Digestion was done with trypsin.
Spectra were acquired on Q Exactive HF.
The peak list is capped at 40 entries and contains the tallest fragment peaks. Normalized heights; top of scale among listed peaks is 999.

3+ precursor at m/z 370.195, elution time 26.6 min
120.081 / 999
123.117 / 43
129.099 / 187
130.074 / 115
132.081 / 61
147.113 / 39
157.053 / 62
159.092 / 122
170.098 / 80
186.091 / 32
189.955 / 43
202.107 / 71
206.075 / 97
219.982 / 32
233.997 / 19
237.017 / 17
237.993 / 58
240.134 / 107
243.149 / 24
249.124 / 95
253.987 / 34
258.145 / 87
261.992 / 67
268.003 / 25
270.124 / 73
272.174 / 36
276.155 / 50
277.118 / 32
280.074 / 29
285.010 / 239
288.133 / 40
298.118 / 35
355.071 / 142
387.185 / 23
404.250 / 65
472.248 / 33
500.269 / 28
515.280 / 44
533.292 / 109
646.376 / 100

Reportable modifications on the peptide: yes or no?
No modification to report.

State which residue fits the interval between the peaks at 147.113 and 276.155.
The peaks are 129.042 apart, matching glutamate (E) with residue mass 129.043.

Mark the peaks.
147.11 -> y1 +K, 276.16 -> y2 +E, 404.25 -> y3 +K, 533.29 -> y4 +E, 646.38 -> y5 +I, 277.12 -> b2 +FE, 258.15 -> y2-H2O, 515.28 -> y4-H2O, 472.25 -> y7-H2O++, 249.12 -> a2, 387.19 -> internal EKE, 500.27 -> internal IEKE, 120.08 -> Imm-F, 159.09 -> Imm-W

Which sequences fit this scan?
FEWIEKEK - secure